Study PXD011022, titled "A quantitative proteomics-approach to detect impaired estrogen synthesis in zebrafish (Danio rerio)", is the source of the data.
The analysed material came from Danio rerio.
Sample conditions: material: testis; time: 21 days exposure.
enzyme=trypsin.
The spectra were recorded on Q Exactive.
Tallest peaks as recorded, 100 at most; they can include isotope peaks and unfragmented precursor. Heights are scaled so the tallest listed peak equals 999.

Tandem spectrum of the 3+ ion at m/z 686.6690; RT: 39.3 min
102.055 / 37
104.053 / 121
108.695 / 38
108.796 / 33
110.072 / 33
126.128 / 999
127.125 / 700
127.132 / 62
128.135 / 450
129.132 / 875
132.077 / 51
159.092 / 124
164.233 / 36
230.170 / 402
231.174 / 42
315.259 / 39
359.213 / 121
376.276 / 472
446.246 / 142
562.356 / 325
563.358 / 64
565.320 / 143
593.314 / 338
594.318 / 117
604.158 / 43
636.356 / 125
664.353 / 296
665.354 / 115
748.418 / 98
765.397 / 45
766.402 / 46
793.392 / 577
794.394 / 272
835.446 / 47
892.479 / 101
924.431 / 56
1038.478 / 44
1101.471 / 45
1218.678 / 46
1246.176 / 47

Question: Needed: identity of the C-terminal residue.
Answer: K = lysine.

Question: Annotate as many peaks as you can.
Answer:
y1 376.276
y2 562.356
y4 748.418
y5 835.446
y6 892.479
b1 359.213
b2 446.246
b3 593.314
b4 664.353
b5 793.392
b6 924.431
b7 1038.478
a3 565.320
a4 636.356
a5 765.397
E immonium 102.055
M immonium 104.053
W immonium 159.092
tag ion 230.170
tag reporter 126.128
tag reporter 127.125
tag reporter 127.132
tag reporter 128.135
tag reporter 129.132
tag ion M+1 231.174
y2 M+1 563.358
b3 M+1 594.318
b4 M+1 665.354
b5 M+1 794.394

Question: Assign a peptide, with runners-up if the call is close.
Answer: (tmt)-ESFAEMNQGSGEWK(tmt), probability 0.99

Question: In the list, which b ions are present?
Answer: b1, b2, b3, b4, b5, b6 and b7.

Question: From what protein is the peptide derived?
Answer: Cytochrome c oxidase subunit 4 (cox4i1, Q6TNV0), residues 88 to 101.

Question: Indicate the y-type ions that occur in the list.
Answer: y1, y2, y4, y5 and y6.

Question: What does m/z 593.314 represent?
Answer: Assignment for m/z 593.314: b3, i.e. the first 3 residues (ESF), charge 1+.